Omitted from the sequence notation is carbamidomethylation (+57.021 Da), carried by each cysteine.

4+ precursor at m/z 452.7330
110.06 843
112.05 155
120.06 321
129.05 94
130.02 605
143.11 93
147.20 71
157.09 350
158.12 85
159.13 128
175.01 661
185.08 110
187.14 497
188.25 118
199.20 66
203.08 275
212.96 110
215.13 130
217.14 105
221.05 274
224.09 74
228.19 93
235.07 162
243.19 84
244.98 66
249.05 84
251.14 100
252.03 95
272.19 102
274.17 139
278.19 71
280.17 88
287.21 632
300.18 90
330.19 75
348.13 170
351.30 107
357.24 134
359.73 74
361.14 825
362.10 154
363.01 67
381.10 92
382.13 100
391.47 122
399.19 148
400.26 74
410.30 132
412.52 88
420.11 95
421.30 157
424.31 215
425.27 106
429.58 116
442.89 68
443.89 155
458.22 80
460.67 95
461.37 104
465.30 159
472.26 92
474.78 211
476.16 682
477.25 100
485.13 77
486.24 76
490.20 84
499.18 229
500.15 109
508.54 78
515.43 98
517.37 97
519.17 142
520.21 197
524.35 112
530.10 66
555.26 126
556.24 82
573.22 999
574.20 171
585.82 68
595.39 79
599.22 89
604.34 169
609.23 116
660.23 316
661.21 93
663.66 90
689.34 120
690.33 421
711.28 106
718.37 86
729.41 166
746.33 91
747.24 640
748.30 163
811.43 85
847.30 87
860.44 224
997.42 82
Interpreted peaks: 175.01 (y1 +R), 274.17 (y2 +V), 361.14 (y3 +S), 476.16 (y4 +D), 573.22 (y5 +P), 287.21 (y5++), 660.23 (y6 +S), 747.24 (y7 +S), 860.44 (y8 +L), 997.42 (y9 +H), 499.18 (y9++), 604.34 (y11++ +PL), 203.08 (b2 +TT), 811.43 (b7), 474.78 (b8++ +H), 157.09 (y1-H2O), 555.26 (y5-H2O), 595.39 (y11-H2O++), 110.06 (immonium H), 120.06 (immonium F), 362.10 (y3 13C), 477.25 (y4 13C), 574.20 (y5 13C), 661.21 (y6 13C), 748.30 (y7 13C)
Potential peptides:
* TTFNHPLHLSSPDSVR [0.99]
Modified residues: none
Elemental formula: C79H122N24O25
Calculated mass: 1806.9013 Da
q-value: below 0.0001
From protein: Uncharacterized protein (SPN3US_0165, G5DEQ8)
Protein positions: 11-26
Observed mass: 1806.903 Da
Order taken from the database: F3-H5, P6-L7

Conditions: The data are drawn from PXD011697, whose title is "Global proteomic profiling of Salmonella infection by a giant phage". Sampled organism(s): Salmonella phage SPN3US. Sample details: material: cells; medium: M9CA medium with glucose. The digesting enzyme was trypsin. Spectrometer: Orbitrap Fusion Lumos. MS2 resolution: low (0.5 m/z tolerance).